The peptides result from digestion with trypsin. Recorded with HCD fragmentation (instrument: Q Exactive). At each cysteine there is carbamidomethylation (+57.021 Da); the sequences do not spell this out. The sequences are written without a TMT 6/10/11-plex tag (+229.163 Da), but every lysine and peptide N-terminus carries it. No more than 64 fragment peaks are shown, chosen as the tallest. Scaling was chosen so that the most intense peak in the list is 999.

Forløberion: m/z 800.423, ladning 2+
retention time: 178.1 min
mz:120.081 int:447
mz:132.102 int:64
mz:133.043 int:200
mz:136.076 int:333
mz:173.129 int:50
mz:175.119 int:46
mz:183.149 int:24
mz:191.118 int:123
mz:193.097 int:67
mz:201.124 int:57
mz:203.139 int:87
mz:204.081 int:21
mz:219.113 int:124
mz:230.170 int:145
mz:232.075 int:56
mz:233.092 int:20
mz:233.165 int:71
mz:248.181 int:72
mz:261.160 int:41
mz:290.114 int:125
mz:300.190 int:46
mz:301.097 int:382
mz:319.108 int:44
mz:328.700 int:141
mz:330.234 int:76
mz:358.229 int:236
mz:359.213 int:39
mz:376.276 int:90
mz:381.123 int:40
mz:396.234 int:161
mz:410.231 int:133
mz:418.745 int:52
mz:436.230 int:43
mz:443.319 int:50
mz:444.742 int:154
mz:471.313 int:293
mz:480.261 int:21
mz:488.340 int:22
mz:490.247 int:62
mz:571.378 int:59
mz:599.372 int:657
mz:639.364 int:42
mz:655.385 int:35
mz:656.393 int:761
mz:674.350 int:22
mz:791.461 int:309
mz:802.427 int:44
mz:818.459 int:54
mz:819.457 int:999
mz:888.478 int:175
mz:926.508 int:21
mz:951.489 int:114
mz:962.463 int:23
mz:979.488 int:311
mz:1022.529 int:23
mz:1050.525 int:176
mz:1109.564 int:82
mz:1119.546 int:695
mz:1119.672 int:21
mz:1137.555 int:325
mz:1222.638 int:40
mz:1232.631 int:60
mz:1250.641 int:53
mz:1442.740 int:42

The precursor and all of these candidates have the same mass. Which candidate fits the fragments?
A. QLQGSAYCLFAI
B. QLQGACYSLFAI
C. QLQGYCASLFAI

Choice C (QLQGYCASLFAI).

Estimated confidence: 0.99
Marked peaks:
120.081	imm. F
132.102	y1
133.043	imm. C(cam)
136.076	imm. Y
173.129	int SL-CO
191.118	int FA-CO
201.124	int SL
203.139	y2
204.081	int CA-CO
219.113	int FA
230.170	cleaved tag
232.075	int CA
233.165	int LF-CO
261.160	int LF
301.097	int CAS-H2O
319.108	int CAS
330.234	a1
358.229	b1
381.123	int GYC
443.319	a2
471.313	b2
571.378	a3
599.372	b3
639.364	b4-NH3
656.393	b4
791.461	a5
802.427	b5-NH3
819.457	b5
951.489	a6
962.463	b6-NH3
979.488	b6
1022.529	a7
1050.525	b7
1109.564	a8
1119.546	b8-H2O
1137.555	b8
1222.638	a9
1232.631	b9-H2O
1250.641	b9